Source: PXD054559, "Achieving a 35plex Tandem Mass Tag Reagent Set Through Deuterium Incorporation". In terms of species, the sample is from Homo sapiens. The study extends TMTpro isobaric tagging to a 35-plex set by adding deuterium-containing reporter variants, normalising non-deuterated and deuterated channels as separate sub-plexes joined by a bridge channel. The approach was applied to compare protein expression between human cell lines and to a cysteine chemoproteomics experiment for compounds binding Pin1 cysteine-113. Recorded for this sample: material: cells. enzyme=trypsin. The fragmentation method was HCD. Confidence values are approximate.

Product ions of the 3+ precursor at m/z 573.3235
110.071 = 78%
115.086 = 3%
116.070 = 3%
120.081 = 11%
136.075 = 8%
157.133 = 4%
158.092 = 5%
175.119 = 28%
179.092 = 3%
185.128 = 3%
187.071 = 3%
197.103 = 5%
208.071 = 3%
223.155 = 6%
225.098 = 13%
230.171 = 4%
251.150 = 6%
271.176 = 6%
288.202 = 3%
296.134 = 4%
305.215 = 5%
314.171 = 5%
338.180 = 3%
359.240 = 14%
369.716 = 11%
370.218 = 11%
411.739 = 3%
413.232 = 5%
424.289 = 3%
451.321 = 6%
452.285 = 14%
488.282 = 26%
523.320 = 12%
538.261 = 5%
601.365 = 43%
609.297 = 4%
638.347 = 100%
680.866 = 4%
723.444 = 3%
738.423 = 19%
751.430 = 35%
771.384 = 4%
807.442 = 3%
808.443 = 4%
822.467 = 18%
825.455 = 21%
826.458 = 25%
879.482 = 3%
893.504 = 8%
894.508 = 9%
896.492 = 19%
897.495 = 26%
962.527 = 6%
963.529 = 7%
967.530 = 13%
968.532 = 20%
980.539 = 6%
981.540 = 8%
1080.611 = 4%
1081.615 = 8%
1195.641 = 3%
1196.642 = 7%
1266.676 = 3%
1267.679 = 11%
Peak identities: y1 175.119, y2 288.202, y3 359.240, y4 488.282, y5 601.365, y6 738.423, y6 2+ 369.716, y7 825.455, y7 2+ 413.232, y8 896.492, y9 967.530, y10 1080.611, y11 1195.641, y12 1266.676, b1 452.285, b2 523.320, b3 638.347, b4 751.430, b5 822.467, b6 893.504, b7 980.539, y1-NH3 158.092, y2-NH3 271.176, y7-H2O 807.442, b7-H2O 962.527, a1 424.289, internal-LA-CO 157.133, internal-LA 185.128, internal-AD 187.071, internal-SH-CO 197.103, internal-HL-CO 223.155, internal-SH 225.098, internal-HL 251.150, internal-ASH 296.134, internal-LEA 314.171, internal-SHL 338.180, imm. H 110.071, imm. F 120.081, tag ion 305.215, b7-H2O isotope 963.529
Peptide call: (+304.21)-FADLAASHLEAIR (confidence 99%)
Mass error: +0.2 ppm
Share of listed intensity explained: 76%
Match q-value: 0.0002
From protein: Tumor suppressor candidate gene 1 protein (TUSC1, Q2TAM9)